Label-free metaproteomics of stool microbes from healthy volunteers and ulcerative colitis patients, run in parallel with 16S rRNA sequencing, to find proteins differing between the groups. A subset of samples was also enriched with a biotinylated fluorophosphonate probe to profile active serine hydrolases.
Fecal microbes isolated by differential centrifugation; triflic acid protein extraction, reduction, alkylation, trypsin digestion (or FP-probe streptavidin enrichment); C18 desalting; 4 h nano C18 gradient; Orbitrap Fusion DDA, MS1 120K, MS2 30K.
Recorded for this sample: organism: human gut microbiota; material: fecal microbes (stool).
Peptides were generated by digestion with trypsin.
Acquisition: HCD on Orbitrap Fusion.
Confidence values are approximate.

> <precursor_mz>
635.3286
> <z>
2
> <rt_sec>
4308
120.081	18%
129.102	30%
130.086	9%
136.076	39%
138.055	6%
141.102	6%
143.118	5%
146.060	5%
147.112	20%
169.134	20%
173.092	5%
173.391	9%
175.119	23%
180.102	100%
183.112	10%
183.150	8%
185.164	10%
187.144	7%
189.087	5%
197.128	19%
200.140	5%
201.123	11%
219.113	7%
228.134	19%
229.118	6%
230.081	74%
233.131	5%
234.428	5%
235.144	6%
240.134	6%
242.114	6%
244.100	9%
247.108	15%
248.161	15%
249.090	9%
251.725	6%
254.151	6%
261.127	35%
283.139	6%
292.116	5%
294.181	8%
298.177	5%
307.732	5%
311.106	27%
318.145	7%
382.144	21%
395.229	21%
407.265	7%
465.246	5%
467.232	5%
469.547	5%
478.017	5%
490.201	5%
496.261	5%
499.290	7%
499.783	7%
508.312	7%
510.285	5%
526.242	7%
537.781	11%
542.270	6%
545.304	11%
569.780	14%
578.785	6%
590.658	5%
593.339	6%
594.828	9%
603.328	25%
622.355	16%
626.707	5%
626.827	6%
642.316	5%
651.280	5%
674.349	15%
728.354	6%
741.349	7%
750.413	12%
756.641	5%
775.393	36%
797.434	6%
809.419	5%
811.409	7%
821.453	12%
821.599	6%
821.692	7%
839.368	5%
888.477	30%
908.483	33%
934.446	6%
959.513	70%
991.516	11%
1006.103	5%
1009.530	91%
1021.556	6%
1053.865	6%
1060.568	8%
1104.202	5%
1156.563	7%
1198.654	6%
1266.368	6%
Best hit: LM[+15.9949]TSAQNLFTK
Confidence: 99%
Alternatives: none in contention
Modified residues: oxidation on M2
Formula: C55H92N14O18S
Calculated monoisotopic mass: 1268.6435 Da
Precursor error: -0.7 ppm
Backbone bonds with an ion: 10 of 10
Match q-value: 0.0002
Neutral mass: 1268.643 Da
Order not shown by the fragments: none
Fragment assignments:
120.081	imm. F
129.102	y1-H2O+
130.086	y1-NH3+
147.112	y1+
197.128	b2-CH4SO+
233.131	a2+
248.161	y2+
261.127	b2+
298.177	b3-CH4SO+
395.229	y3+
496.261	y9-H2O++
508.312	y4+
569.780	y10-H2O++
578.785	y10++
603.328	parent-CH4SO++
622.355	y5+
750.413	y6+
821.453	y7+
908.483	y8+
991.516	y9-H2O+
1009.530	y9+
1156.563	y10+